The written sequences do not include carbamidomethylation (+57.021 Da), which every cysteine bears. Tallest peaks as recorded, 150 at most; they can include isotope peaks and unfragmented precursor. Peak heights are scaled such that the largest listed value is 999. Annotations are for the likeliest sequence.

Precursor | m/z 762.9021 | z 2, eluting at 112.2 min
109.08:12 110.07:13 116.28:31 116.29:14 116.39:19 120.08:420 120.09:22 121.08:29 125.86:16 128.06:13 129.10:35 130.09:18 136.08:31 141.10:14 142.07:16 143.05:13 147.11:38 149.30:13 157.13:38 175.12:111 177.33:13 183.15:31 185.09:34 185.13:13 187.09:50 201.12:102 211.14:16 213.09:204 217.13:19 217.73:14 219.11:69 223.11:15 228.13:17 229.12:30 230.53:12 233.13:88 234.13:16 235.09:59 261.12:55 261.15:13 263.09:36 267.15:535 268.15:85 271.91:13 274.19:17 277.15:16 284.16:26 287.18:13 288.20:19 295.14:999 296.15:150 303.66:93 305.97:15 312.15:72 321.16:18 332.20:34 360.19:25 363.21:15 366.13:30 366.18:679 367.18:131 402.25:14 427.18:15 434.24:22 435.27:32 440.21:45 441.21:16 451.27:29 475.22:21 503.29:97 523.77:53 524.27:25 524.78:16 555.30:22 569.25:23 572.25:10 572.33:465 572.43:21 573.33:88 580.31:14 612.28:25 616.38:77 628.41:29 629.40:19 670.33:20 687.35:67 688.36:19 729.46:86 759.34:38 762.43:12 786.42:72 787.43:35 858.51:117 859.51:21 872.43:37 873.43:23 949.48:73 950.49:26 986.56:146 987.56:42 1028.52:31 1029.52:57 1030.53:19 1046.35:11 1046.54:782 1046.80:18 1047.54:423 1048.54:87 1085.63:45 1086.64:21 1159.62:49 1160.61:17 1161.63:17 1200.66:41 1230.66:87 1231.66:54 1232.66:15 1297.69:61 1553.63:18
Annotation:
  295.14 b2
  1046.54 y8
  366.18 b3
  267.15 a2
  572.33 y4
  1047.54 y8 iso1
  120.08 imm(F)
  296.15 b2 iso1
  367.18 b3 iso1
  175.12 y1
  573.33 y4 iso1
  233.13 internal-PY-CO
  1230.66 y10
  1048.54 y8 iso2
  268.15 a2 iso1
  949.48 y7
  786.42 y6
  219.11 internal-FA
  687.35 y5
  1029.52 y8-NH3
  261.12 internal-PY
  1231.66 y10 iso1
  523.77 y8²⁺
  1159.62 y9
  157.13 internal-AL-CO
  759.34 internal-PYVDHF
  787.43 y6 iso1
  332.20 internal-FAL
  435.27 y3
  183.15 internal-LP-CO
  136.08 imm(Y)
  1028.52 y8-H2O
  121.08 imm(F) iso1
  950.49 y7 iso1
  524.27 y8²⁺ iso1
  360.19 internal-PYV
  612.28 internal-PYVDH
  555.30 y4-NH3
  475.22 internal-PYVD
  670.33 y5-NH3
  688.36 y5 iso1
  288.20 y2
  211.14 internal-LP
  234.13 internal-PY-CO iso1
  524.78 y8²⁺ iso2
  1232.66 y10 iso2
  185.13 internal-AL
  110.07 imm(H)
Sequence: FFALPYVDHFLR
Est. probability: 0.99
Lower-ranked matches: none close
Modified residues: none | Theoretical neutral mass: 1523.7925 Da | From protein: Large ribosomal subunit protein uL29m (MRPL47, Q9HD33) | Taxon: Homo sapiens | Neutral mass: 1523.790 Da | Residues the ladder does not order: none
Likely also present: DLPDVQELITQVR (2+), giving b2 229.12, y2 274.19, y3 402.25, y4 503.29, y5 616.38, y6 729.46, y8 986.56, y9 1085.63, y10 1200.66

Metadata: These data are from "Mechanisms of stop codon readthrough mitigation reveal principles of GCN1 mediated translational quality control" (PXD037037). Species listed for the study: Caenorhabditis elegans and Homo sapiens. enzyme=trypsin. For these measurements the instrument was Q Exactive HF and fragmentation was done by HCD.